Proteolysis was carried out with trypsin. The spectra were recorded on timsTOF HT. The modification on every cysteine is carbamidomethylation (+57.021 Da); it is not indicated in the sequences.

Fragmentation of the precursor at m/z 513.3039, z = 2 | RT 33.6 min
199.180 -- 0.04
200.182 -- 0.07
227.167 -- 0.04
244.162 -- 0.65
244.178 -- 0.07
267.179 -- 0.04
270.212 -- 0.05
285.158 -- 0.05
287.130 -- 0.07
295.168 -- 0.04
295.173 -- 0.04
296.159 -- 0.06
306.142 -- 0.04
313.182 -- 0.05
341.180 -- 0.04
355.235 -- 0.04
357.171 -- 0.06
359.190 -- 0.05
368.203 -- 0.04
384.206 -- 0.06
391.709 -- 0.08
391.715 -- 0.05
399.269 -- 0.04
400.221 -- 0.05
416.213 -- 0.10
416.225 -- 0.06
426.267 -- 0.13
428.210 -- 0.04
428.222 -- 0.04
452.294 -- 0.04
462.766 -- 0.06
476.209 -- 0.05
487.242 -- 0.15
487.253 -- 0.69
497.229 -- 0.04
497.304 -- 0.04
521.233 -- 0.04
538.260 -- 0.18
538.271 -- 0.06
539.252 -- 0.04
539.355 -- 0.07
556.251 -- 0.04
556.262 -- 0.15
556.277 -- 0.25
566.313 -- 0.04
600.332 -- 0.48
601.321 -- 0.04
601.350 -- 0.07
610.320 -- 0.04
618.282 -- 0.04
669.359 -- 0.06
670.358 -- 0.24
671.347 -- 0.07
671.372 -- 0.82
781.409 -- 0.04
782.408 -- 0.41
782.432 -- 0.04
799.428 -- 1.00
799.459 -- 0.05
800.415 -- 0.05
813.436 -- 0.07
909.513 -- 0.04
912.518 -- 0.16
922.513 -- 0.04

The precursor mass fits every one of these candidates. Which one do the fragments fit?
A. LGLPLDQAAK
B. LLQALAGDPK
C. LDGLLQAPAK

LLQALAGDPK, labeled B. Match counts for b and y ions: 1 for A, 13 for B and 1 for C.

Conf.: 99%
What each peak is:
mz,ion
199.180,a_2+
244.162,y_2+
341.180,y_3-H2O+
355.235,b_3+
359.190,y_3+
391.709,y_8-NH3++
400.221,y_8++
416.213,y_4+
426.267,b_4+
487.253,y_5+
539.355,b_5+
600.332,y_6+
671.372,y_7+
781.409,y_8-H2O+
782.408,y_8-NH3+
782.432,b_8+
799.428,y_8+
912.518,y_9+